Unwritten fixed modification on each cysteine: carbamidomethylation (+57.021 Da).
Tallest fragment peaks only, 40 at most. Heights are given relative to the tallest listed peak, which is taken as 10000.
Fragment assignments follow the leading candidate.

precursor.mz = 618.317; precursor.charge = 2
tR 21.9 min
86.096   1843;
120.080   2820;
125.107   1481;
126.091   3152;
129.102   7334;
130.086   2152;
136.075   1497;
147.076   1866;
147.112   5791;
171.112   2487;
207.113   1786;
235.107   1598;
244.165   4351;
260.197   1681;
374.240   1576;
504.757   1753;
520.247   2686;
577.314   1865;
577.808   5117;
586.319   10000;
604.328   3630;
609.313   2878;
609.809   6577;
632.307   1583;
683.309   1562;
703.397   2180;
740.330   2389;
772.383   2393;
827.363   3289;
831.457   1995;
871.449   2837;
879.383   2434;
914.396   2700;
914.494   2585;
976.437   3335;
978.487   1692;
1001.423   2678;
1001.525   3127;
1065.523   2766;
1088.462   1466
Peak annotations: y1 at 147.11 | y2 at 260.20 | y3 at 374.24 | y5 at 604.33 | y6 at 703.40 | y7 at 831.46 | y8 at 978.49 | y9 at 1065.52 | b1 at 171.11 | b5 at 632.31 | b8 at 976.44 | y1-H2O at 129.10 | y1-NH3 at 130.09 | y5-H2O at 586.32 | y8-CH4SO at 914.49 | y9-CH4SO at 1001.53 | precursor-H2O++ at 609.31 | precursor-NH3++ at 609.81 | imm(L/I) at 86.10
Candidates:
1) (+42.01)-KSM(+15.99)QVTENIK: good, 90%
PTMs: acetylation on the N-terminus and oxidation on M3
Theoretical neutral mass: 1234.6227 Da
Protein: Dipeptidyl-peptidase (PI172_1995, A0AAD1F7Y0)
Protein positions: 527-536
Precursor neutral mass: 1234.619 Da
Order not fixed by the main ion series: T6-E7

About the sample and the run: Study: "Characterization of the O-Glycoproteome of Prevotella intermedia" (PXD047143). The origin of the sample is Prevotella intermedia ATCC 25611 = DSM 20706. Sample conditions: strain: ATCC 25611. Enzymatic digestion was performed using trypsin. Acquired on Orbitrap Fusion Lumos.